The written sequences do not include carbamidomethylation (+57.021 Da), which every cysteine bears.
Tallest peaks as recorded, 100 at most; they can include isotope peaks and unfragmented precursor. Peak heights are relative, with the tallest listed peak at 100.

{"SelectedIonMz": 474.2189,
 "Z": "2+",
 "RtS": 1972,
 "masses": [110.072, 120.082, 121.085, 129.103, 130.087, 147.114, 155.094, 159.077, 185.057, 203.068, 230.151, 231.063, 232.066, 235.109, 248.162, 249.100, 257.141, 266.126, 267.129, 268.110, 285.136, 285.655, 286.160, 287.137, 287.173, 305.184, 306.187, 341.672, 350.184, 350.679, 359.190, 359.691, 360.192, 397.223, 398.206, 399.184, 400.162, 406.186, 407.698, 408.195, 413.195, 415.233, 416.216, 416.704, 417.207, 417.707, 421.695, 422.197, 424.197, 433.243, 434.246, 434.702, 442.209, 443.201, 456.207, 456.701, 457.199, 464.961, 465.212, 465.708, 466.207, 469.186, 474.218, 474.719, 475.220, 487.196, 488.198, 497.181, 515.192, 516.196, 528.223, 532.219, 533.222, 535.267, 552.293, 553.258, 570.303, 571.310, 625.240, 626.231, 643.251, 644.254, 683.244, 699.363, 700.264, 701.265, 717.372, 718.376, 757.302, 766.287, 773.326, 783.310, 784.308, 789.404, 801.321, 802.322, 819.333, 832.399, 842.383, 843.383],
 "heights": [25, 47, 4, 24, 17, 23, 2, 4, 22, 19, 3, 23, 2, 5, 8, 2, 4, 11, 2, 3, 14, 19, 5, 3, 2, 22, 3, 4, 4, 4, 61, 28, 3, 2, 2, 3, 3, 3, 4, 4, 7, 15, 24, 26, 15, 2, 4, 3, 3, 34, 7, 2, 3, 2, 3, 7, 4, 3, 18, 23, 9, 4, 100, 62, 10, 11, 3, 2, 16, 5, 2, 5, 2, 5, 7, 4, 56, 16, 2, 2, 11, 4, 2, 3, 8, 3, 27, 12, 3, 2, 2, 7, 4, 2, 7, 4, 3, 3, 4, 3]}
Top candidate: DDFHQGTK (confidence 0.99)
Molecular formula: C40H58N12O15; Precursor mass error: +9.3 ppm; Cleavages seen: 7 of 7; Source protein: Dihydropyrimidinase (DPYS, Q14117); Residues: 81-88; Protein's organism: Homo sapiens; Order not shown by the fragments: none
Ions assigned:
m/z 474.22: prec^2
m/z 474.72: prec^2 isotope
m/z 359.19: y6^2
m/z 570.30: y5
m/z 120.08: imm(F)
m/z 433.24: y4
m/z 359.69: y6^2 isotope
m/z 717.37: y6
m/z 416.70: y7^2
m/z 110.07: imm(H)
m/z 416.22: y4-NH3
m/z 129.10: y1-H2O
m/z 147.11: y1
m/z 231.06: b2
m/z 465.71: prec-NH3^2
m/z 305.18: y3
m/z 203.07: a2
m/z 285.66: y5^2
m/z 465.21: prec-H2O^2
m/z 130.09: y1-NH3
m/z 571.31: y5 isotope
m/z 515.19: b4
m/z 417.21: y7^2 isotope
m/z 415.23: y4-H2O
m/z 285.14: FH internal
m/z 718.38: y6 isotope
m/z 266.13: HQ internal
m/z 487.20: a4
m/z 643.25: b5
m/z 475.22: prec^2 2nd isotope
m/z 466.21: prec-NH3^2 isotope
m/z 248.16: y2
m/z 783.31: b7-H2O
m/z 801.32: b7
m/z 552.29: y5-H2O
m/z 434.25: y4 isotope
m/z 413.20: FHQ internal
m/z 516.20: b4 isotope
m/z 350.68: y6-NH3^2
m/z 408.20: y7-NH3^2
m/z 644.25: b5 isotope
m/z 784.31: b7-H2O isotope
m/z 802.32: b7 isotope
m/z 350.18: y6-H2O^2
m/z 121.09: imm(F) isotope
m/z 407.70: y7-H2O^2
m/z 257.14: FH-CO internal
m/z 159.08: GT internal
m/z 360.19: y6^2 2nd isotope
m/z 488.20: a4 isotope
m/z 306.19: y3 isotope
m/z 230.15: y2-H2O
m/z 287.14: QGT internal
m/z 424.20: HQGT internal
m/z 400.16: DFH internal
m/z 832.40: y7
m/z 699.36: y6-H2O
m/z 497.18: b4-H2O
m/z 773.33: a7
m/z 287.17: y3-H2O
m/z 625.24: b5-H2O
m/z 267.13: HQ internal isotope
m/z 417.71: y7^2 2nd isotope
m/z 232.07: b2 isotope
m/z 528.22: DFHQ internal
m/z 683.24: b6-NH3

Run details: The sample was taken from Homo sapiens. The peptide ions were fragmented by HCD.